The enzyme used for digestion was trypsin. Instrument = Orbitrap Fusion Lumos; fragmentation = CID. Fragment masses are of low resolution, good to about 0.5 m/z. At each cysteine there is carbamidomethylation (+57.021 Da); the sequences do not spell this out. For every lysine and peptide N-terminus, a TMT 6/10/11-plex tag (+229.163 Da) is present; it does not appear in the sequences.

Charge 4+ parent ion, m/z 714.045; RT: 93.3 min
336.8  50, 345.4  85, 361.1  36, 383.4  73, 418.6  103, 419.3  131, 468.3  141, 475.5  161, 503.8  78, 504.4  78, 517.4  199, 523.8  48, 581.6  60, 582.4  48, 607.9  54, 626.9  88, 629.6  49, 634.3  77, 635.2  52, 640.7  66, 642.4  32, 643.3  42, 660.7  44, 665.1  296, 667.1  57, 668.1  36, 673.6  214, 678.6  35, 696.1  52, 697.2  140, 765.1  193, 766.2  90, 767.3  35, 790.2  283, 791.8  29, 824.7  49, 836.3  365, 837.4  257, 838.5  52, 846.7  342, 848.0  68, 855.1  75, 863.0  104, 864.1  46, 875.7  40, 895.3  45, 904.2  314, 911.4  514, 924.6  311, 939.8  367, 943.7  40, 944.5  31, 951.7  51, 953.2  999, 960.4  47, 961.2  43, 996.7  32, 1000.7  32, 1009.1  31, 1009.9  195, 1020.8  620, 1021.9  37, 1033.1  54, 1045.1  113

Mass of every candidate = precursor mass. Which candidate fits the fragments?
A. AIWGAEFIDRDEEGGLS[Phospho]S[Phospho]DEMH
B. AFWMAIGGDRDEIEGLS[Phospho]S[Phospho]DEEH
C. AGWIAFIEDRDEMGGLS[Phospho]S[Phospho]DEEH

Final answer: B, AFWMAIGGDRDEIEGLS[Phospho]S[Phospho]DEEH. Counting the matched b and y ions gives 0 for A, 21 for B and 8 for C.

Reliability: near certain
Marked peaks: b5++ at 418.6, y8-H3PO4++ at 468.3, y8++ at 517.4, b3 at 634.3, y5 at 696.1, y18+++ at 697.2, y6-H3PO4 or b4 at 765.1, b12++ at 790.2, b5 at 836.3, b13++ or y14-H3PO4++ at 846.7, y6 at 863.0, y6 isotope at 864.1, b14++ at 911.4, y15++ at 924.6, b15++ at 939.8, y16++ at 953.2, y17-H3PO4++ at 960.4, y17++ at 1009.9, y8 at 1033.1, y18++ at 1045.1